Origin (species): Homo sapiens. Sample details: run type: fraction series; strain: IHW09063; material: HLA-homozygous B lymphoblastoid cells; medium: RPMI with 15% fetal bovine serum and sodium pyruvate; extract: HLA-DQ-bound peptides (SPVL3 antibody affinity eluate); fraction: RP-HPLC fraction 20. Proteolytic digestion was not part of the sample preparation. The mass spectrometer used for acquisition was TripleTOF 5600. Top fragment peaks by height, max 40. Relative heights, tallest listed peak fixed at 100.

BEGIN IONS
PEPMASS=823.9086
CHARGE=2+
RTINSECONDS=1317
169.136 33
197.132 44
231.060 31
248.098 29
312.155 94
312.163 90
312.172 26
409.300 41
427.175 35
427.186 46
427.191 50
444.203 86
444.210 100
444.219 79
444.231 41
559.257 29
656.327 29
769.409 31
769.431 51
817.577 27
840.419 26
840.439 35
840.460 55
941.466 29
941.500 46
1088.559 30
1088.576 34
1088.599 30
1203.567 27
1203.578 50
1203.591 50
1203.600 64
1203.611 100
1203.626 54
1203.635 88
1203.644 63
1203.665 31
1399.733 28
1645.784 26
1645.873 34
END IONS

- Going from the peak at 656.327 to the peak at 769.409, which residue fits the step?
  Taking the difference yields 113.082, in agreement with leucine or isoleucine (L/I), residue mass 113.084.

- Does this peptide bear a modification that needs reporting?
  No, none.

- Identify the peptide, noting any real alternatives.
  APTKEELATFDPVDN
Certainty: firm
Not ruled out: -

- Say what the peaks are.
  {"444.210": "y4", "312.155": "internal-DPV", "1203.591": "b11", "941.500": "b9", "427.186": "y4-NH3", "840.439": "b8", "231.060": "y2-NH3", "769.409": "b7", "1088.559": "b10", "656.327": "b6", "1399.733": "b13"}

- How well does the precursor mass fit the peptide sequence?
  Calculated m/z: 823.8990; error: +11.6 ppm.

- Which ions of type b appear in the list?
  b6, b7, b8, b9, b10, b11 and b13.

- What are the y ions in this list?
  y4.

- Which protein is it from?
  Apolipoprotein M (APOM, O95445), residues 54 to 68.